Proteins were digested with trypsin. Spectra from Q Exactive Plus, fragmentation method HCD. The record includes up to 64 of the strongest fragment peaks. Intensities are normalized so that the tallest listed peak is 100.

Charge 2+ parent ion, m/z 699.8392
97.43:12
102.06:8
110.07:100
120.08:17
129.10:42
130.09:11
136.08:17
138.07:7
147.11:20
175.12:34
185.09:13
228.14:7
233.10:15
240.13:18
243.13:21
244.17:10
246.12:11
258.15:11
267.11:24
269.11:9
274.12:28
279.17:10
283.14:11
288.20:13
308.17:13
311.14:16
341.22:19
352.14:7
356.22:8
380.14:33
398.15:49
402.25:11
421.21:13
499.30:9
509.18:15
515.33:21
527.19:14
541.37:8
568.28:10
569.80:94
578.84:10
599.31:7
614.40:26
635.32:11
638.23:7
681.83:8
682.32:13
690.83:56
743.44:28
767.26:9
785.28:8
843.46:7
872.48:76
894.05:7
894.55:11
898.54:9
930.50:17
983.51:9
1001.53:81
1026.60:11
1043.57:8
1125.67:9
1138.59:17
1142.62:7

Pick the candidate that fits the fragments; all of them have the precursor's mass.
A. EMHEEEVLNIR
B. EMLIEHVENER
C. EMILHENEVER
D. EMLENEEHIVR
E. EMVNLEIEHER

Result: A, EMHEEEVLNIR. Matched b and y ions by option: 14 for A, 4 for B, 4 for C, 4 for D and 4 for E.

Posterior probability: 99%
Peak labels:
a1 102.06
Imm-H 110.07
y1 175.12
internal LN 228.14
a2 233.10
internal HE 267.11
internal MH 269.11
y2 288.20
internal LNI 341.22
b3-H2O 380.14
b3 398.15
y3 402.25
b4-H2O 509.18
y4 515.33
b4 527.19
y9 2+ 569.80
y5 614.40
y10 2+ 635.32
b5-H2O 638.23
parent-H2O 2+ 690.83
y6 743.44
b6-H2O 767.26
b6 785.28
y7 872.48
y8-H2O 983.51
y8 1001.53
y9 1138.59